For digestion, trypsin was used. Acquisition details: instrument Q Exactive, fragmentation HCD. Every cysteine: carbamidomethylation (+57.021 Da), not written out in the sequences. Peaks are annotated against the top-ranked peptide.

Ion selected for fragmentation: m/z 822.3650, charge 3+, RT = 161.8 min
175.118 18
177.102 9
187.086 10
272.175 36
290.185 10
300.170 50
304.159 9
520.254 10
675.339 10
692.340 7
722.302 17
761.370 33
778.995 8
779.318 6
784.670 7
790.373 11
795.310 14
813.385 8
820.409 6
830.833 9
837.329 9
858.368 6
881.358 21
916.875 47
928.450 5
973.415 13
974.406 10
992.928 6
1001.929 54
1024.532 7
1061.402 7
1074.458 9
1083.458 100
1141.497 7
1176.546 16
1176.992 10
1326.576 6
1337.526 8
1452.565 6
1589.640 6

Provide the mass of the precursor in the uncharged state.
In daltons, 2464.073, from (m/z − 1.00728) × 3.

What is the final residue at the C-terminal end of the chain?
It is arginine (R).

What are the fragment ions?
  175.118 y1
  272.175 a2
  300.170 b2
  304.159 y2
  520.254 b4
  784.670 y20+++
  795.310 y13++
  830.833 y14++
  837.329 y7
  881.358 y15++
  916.875 y16++
  973.415 y17++
  974.406 y8
  992.928 y18-H2O++
  1001.929 y18++
  1074.458 y19-H2O++
  1083.458 y19++
  1337.526 y11
  1452.565 y12

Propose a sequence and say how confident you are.
IWYGIATAHDFESHDGMTEER (0.99)